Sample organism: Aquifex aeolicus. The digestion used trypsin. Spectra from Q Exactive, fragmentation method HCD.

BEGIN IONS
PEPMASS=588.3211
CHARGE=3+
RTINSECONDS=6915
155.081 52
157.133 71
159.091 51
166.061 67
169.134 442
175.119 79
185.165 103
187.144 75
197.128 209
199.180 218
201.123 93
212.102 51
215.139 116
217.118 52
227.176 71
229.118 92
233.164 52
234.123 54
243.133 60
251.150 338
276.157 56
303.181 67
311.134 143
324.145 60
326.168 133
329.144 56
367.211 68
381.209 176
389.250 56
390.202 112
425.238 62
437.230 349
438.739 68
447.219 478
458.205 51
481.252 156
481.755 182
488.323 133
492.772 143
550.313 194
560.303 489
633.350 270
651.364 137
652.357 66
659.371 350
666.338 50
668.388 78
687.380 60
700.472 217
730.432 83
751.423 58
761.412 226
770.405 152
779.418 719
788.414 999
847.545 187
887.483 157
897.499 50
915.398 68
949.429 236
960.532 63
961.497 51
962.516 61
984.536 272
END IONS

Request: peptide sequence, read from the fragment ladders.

The uncharged mass of the precursor at m/z 588.3211 (3+) is 1761.941 Da.

y ladder from the C-terminus, baseline water + proton = 19.018:
y2 276.157: +257.139 = maybe E + K, or R + T; order not shown
y3 390.202: +114.045 = N
y4 447.219: +57.017 = G
y5 560.303: +113.084 = L/I
y6 659.371: +99.068 = V
y7 788.414: +129.043 = E
y8 887.483: +99.069 = V
y9 984.536: +97.053 = P
Going from the last y ion to the whole peptide (MH+): 778.41 = residues not identified by this step

b-ion series, N-terminus onward, starting at 1.007 (a proton):
b2 251.150: +250.143 = maybe H + L/I; order not shown
b3 437.230: +186.080 = W
b4 550.313: +113.083 = L/I
b5 651.364: +101.051 = T
b6 779.418: +128.054 = Q

Putting the steps together: (250.143 Da)WLTQPVEVLGN(257.139 Da). This is not a full sequence. Mass does not tell L from I, so L stands for either.

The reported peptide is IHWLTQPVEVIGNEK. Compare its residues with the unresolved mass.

The gap of 250.143 is IH, calculated 250.143.
The gap of 257.139 is EK, calculated 257.138.
Calculated mass 1761.941 Da; observed 1761.941 Da.

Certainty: almost certain
Fragment annotation:
788.414: y7
779.418: b6
560.303: y5
447.219: y4
169.134: internal-PV-CO
659.371: y6
437.230: b3
251.150: b2
984.536: y9
633.350: b5-H2O
761.412: b6-H2O
197.128: internal-PV
550.313: b4
381.209: b6-H2O^2+
887.483: y8
770.405: y7-H2O
492.772: y9^2+
651.364: b5
326.168: internal-PVE
215.139: internal-LT
390.202: y3
201.123: internal-VE-CO
229.118: internal-VE
187.144: internal-LT-CO
438.739: b7^2+
425.238: internal-PVEV
687.380: b12^2+
324.145: internal-HW
751.423: a6
276.157: y2
159.091: imm(W)